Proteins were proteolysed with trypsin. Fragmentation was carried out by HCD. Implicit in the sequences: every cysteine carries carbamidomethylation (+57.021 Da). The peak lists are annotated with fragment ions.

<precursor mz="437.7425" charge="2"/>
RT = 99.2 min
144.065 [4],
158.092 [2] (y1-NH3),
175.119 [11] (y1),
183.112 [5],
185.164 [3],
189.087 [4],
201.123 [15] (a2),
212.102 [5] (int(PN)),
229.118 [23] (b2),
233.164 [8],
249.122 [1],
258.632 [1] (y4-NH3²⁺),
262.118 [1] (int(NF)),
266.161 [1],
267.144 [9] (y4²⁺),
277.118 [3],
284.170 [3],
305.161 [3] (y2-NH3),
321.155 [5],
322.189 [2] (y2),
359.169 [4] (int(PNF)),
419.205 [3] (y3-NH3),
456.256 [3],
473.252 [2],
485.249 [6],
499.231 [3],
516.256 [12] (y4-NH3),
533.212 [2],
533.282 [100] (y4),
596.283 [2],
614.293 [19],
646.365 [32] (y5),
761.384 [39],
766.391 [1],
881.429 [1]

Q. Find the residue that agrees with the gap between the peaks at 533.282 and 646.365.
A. Gap 113.083: leucine or isoleucine (L/I), residue mass 113.084.

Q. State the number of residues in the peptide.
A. Length: 7 residues.

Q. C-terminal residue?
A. Arginine, R.

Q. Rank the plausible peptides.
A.
1. IDIPNFR, 0.99

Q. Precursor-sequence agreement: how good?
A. The theoretical value, m/z 437.7427, yields a relative error of -0.5 ppm.

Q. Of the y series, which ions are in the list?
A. y1, y2, y4 and y5.